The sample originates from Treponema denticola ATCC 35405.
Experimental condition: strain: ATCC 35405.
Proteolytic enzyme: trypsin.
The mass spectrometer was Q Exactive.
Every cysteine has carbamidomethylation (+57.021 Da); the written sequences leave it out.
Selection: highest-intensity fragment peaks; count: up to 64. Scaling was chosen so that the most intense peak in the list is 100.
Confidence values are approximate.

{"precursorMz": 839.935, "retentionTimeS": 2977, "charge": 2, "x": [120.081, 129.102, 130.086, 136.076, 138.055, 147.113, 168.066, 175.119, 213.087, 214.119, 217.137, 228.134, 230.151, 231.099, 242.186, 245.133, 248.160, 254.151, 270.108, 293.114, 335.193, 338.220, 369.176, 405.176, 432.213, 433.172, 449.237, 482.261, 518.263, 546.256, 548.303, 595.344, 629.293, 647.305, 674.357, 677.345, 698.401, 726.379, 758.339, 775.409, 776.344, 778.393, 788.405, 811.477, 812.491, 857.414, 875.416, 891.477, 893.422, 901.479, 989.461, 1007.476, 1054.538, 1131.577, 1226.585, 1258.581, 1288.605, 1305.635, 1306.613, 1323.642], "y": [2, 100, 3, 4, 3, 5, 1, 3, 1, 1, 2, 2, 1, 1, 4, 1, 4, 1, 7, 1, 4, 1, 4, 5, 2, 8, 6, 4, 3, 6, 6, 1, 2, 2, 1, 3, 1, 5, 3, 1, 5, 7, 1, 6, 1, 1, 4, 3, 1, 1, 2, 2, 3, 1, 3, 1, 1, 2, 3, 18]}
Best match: GGIKPGDYITEVNSTK
Probability: 0.99
Modifications: none; Monoisotopic mass: 1677.8574 Da; Intensity explained: 74%; Bonds covered: 12 of 15; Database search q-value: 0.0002; Source protein: Trypsin domain/PDZ domain protein (TDE_2300, Q73KB9); Species: Treponema denticola; Precursor neutral mass: 1677.855 Da; Order taken from the database: G1-I3, G6-D7
Ions assigned: {"y1-H2O": 129.102, "y1-NH3": 130.086, "imm(Y)": 136.076, "y1": 147.113, "b3": 228.134, "y2-H2O": 230.151, "y2": 248.160, "internal PGD": 270.108, "y3": 335.193, "b4-H2O": 338.220, "y4-NH3": 432.213, "internal PGDY": 433.172, "y4": 449.237, "internal PGDYI": 546.256, "y5": 548.303, "internal PGDYIT": 647.305, "y6": 677.345, "y13++": 726.379, "y7": 778.393, "y8": 891.477, "b9": 901.479, "y9": 1054.538, "b11": 1131.577, "y11": 1226.585, "y12-H2O": 1305.635, "y12-NH3": 1306.613, "y12": 1323.642}